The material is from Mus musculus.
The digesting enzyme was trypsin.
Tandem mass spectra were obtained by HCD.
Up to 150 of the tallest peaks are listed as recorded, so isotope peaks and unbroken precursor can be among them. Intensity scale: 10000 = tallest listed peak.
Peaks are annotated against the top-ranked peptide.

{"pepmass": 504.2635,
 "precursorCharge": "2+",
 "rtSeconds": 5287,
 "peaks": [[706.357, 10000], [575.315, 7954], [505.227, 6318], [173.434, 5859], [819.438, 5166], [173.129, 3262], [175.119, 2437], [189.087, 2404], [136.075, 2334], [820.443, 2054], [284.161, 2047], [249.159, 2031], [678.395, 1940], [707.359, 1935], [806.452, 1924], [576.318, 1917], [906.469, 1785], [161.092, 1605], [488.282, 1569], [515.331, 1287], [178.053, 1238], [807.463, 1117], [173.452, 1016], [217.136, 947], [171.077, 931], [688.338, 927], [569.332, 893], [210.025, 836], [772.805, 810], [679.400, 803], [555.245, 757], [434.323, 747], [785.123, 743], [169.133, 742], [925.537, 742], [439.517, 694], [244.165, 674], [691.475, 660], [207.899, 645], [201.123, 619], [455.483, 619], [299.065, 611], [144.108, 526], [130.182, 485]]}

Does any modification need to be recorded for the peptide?
The answer is no.

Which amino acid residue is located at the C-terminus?
R, that is, arginine.

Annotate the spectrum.
175.119 [y1], 488.282 [y4], 575.315 [y5], 706.357 [y6], 819.438 [y7], 906.469 [y8], 189.087 [b2], 688.338 [y6-H2O], 171.077 [b2-H2O], 284.161 [b3-H2O], 161.092 [a2], 173.129 [SL-CO internal], 201.123 [SL internal], 576.318 [y5 isotope], 707.359 [y6 isotope], 820.443 [y7 isotope]

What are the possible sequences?
TSLMSALER
Confidence: 99%
Other contenders: -